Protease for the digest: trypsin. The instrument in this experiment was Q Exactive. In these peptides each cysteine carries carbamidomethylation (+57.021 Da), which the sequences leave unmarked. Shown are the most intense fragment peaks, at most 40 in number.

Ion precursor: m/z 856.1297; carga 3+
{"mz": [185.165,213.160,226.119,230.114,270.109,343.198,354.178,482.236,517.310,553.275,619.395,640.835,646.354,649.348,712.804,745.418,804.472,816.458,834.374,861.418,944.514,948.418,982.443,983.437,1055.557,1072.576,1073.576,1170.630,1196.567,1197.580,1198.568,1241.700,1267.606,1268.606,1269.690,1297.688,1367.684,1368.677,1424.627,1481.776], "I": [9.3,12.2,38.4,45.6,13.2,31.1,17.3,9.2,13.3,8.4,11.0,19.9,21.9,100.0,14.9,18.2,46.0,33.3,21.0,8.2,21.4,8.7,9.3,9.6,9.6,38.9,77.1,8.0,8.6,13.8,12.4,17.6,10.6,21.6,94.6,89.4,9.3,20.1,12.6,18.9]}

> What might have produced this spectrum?
VLVVAHGQPGDPVPQQQAVESLAAR (99%)

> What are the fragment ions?
185.165  a(2)+
213.160  b(2)+
226.119  int. QP
270.109  int. PGD
343.198  int. SLAA
354.178  int. PQQ
482.236  int. PQQQ
517.310  y(5)+
553.275  int. PQQQA
619.395  b(6)+
640.835  y(12)-NH3++
646.354  y(6)+
649.348  y(12)++
745.418  y(7)+
804.472  b(8)+
816.458  y(8)+
944.514  y(9)+
1055.557  b(11)-H2O+
1072.576  y(10)+
1073.576  b(11)+
1170.630  b(12)+
1241.700  a(13)+
1269.690  b(13)+
1297.688  y(12)+